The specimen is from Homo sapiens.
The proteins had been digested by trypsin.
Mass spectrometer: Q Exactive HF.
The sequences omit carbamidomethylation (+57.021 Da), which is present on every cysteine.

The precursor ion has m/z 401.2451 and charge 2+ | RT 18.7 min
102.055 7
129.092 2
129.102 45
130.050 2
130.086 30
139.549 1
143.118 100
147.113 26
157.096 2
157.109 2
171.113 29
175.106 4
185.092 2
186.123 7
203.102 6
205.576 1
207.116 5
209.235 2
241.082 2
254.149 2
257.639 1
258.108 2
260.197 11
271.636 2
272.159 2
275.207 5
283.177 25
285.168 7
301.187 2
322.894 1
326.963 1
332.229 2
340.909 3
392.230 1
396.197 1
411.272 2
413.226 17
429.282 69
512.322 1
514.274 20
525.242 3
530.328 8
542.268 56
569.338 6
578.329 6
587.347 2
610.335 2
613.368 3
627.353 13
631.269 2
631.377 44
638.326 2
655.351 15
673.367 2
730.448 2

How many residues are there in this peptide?
8 residues long.

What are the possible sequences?
AVTTPGKK (confident)

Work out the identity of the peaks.
y1-H2O+ = 129.102; y1-NH3+ = 130.086; a2+ = 143.118; y1+ = 147.113; b2+ = 171.113; internal TT-CO = 175.106; internal TT-H2O = 185.092; internal GK = 186.123; internal TT = 203.102; b3-H2O+ = 254.149; b3+ = 272.159; y2+ = 275.207; internal PGK = 283.177; y3+ = 332.229; y4-H2O+ = 411.272; y4+ = 429.282; y5-H2O+ = 512.322; y5+ = 530.328; y6-H2O+ = 613.368; y6+ = 631.377; y7+ = 730.448